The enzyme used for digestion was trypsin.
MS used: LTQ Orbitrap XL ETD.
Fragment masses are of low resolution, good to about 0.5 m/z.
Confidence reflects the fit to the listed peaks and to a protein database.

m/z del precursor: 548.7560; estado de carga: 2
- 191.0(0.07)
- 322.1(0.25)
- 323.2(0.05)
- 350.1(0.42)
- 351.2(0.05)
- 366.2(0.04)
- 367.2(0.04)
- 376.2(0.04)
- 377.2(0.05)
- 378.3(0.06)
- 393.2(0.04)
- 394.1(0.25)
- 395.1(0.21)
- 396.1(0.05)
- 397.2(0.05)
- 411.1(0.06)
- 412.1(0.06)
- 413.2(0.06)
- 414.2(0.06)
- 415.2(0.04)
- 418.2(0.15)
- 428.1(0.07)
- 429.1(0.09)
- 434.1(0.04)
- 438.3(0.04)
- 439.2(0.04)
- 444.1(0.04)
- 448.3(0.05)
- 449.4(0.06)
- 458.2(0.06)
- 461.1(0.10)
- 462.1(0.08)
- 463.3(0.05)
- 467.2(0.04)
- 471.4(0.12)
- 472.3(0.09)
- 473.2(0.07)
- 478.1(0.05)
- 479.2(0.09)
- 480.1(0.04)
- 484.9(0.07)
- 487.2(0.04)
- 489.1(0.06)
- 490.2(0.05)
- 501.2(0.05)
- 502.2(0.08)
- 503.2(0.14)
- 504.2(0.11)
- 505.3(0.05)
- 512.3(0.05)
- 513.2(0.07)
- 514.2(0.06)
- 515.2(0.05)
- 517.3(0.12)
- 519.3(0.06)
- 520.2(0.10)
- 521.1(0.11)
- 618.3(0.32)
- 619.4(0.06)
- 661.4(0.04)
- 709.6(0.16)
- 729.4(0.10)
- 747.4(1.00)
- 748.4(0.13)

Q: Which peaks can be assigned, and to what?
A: 418.2 is y3, 517.3 is y4, 618.3 is y5, 747.4 is y6, 350.1 is b2, 479.2 is b3, 729.4 is y6-18, 461.1 is b3-18, 661.4 is b5-18, 322.1 is a2, 351.2 is b2 13C, 480.1 is b3 13C, 619.4 is y5 13C, 748.4 is y6 13C

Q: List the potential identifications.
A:
- YWETVNER: 0.99